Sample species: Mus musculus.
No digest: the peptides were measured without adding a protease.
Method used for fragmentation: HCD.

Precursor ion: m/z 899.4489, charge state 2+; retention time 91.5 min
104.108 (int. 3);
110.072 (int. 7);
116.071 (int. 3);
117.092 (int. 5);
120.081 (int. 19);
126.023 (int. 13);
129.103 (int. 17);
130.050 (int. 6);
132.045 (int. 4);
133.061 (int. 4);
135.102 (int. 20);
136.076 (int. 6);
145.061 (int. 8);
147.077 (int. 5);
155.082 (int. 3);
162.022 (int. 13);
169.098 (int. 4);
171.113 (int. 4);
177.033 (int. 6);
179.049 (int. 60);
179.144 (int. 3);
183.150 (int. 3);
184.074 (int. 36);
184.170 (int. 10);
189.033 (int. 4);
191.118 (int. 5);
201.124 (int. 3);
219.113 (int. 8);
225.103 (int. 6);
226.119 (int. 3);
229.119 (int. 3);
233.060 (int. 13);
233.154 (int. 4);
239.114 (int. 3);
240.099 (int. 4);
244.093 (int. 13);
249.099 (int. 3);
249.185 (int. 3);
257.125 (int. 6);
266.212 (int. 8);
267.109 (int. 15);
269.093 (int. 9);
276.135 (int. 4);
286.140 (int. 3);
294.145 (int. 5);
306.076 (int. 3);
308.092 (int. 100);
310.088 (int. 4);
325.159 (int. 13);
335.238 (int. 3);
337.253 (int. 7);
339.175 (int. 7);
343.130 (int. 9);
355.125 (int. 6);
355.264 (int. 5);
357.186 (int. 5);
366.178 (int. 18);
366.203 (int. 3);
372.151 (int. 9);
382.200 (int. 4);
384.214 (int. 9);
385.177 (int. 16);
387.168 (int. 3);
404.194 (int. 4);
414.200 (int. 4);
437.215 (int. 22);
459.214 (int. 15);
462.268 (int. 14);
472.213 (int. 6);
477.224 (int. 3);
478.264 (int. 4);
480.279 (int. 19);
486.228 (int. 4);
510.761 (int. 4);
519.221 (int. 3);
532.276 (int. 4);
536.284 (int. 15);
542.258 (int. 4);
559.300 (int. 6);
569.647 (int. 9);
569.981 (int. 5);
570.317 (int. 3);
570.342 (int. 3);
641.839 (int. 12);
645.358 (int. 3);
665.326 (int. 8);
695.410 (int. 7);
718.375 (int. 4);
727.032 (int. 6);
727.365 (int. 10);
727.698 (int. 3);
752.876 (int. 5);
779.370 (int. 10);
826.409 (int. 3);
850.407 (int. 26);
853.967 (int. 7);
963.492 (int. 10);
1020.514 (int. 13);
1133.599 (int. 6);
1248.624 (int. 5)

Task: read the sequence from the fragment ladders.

Neutral precursor mass: 1796.883 Da, from m/z 899.4489 at charge 2+.

Stepping through the b ions from the N-terminus, beginning from a proton (1.007):
b1 130.050: +129.043 = a gap consistent with E
b2 267.109: +137.059 = H
b3 366.178: +99.069 = V
b4 437.215: +71.037 = A
b5 536.284: +99.069 = V
b6 665.326: +129.042 = E
b7 779.370: +114.044 = N
b8 850.407: +71.037 = A
b9 963.492: +113.085 = L/I
b10 1020.514: +57.022 = G
b11 1133.599: +113.085 = L/I
b12 1248.624: +115.025 = D
What is left from the last b ion to MH+ less water: 531.26 = a stretch that the mass alone does not identify

The steps fix <129.043>HVAVENALGLD<531.26>, where a mass stands for residues that they leave open. Each L may be isoleucine.

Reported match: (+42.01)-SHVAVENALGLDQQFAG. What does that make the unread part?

(+42.01)-S weighs 129.043, for the gap of 129.043.
QQFAG weighs 531.244, for the gap of 531.26.
The peptide's calculated mass is 1796.869 Da.

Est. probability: 90%
Fragment ions: y2 147.077, y3 294.145, b1 130.050, b2 267.109, b3 366.178, b4 437.215, b5 536.284, b6 665.326, b7 779.370, b8 850.407, b9 963.492, b10 1020.514, b10^2 510.761, b11 1133.599, b12 1248.624, b14^2 752.876, b15^2 826.409, y3-18 276.135, y4-18 404.194, b2-18 249.099, a2 239.114, int GLD 286.140, int DQQ 372.151, int AVEN 414.200, int DQQF 519.221, immonium H 110.072, immonium F 120.081